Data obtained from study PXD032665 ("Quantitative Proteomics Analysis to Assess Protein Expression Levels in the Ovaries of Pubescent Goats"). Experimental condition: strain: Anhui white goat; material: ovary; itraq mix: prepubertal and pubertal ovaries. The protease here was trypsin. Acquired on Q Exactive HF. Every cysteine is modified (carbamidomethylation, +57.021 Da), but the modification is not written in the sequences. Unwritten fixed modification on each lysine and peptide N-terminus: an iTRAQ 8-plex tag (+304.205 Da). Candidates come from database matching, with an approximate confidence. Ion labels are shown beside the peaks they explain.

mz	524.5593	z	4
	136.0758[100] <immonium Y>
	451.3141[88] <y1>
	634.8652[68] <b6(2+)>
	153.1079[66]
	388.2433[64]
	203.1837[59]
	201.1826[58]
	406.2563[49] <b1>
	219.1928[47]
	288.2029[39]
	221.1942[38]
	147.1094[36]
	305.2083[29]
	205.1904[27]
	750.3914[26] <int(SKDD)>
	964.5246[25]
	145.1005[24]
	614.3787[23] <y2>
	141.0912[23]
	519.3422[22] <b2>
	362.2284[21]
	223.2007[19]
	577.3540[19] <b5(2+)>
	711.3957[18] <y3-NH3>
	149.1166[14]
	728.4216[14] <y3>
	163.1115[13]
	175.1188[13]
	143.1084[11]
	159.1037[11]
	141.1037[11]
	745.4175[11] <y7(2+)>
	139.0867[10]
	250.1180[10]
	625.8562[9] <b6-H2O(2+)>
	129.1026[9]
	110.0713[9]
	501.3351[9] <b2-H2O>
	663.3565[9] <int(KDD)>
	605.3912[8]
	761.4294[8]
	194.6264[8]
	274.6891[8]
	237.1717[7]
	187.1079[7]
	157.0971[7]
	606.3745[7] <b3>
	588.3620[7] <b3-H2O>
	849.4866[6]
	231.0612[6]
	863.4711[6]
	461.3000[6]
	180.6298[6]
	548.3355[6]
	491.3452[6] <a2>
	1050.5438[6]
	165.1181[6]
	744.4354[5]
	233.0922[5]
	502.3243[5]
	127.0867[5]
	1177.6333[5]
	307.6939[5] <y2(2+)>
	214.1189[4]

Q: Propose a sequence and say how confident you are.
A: TLSKDDVNYK [0.99]